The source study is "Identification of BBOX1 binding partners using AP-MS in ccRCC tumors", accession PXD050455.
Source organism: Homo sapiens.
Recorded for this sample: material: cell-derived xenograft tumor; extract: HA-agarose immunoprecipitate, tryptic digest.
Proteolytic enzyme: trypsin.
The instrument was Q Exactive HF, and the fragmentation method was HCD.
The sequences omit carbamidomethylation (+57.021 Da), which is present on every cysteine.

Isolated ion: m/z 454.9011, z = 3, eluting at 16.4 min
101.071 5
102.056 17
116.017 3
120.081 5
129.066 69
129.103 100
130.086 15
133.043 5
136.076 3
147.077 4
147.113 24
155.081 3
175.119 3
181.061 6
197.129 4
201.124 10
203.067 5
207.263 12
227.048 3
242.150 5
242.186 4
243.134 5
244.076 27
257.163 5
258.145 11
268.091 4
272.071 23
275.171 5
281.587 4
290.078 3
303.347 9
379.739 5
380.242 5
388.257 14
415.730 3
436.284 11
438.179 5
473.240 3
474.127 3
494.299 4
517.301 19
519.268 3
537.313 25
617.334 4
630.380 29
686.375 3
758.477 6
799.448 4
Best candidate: ECSDLKIELQK (almost certain, 99%)
Modified residues: only the fixed ones
Error: -3.4 ppm
Matched intensity: 60%
Bonds covered: 9 of 10
Source protein: 5-azacytidine-induced protein 2 (AZI2, Q9H6S1)
Protein positions: 182-192
Species: Homo sapiens
Neutral mass: 1361.681 Da
Marked peaks:
101.071 5 Q immonium
102.056 17 a1
116.017 3 ?
120.081 5 ?
129.066 69 ?
129.103 100 y1-H2O
130.086 15 y1-NH3
133.043 5 C(cam) immonium
136.076 3 ?
147.077 4 ?
147.113 24 y1
155.081 3 ?
175.119 3 ?
181.061 6 ?
197.129 4 ?
201.124 10 ?
203.067 5 ?
207.263 12 ?
227.048 3 ?
242.150 5 ?
242.186 4 ?
243.134 5 ?
244.076 27 ?
257.163 5 y2-H2O
258.145 11 y2-NH3
268.091 4 ?
272.071 23 b2-H2O
275.171 5 y2
281.587 4 ?
290.078 3 b2
303.347 9 ?
379.739 5 y6++
380.242 5 ?
388.257 14 y3
415.730 3 ?
436.284 11 y7++
438.179 5 ?
473.240 3 ?
474.127 3 b4-H2O
494.299 4 ?
517.301 19 y4
519.268 3 ?
537.313 25 y9++
617.334 4 y10++
630.380 29 y5
686.375 3 ?
758.477 6 y6
799.448 4 ?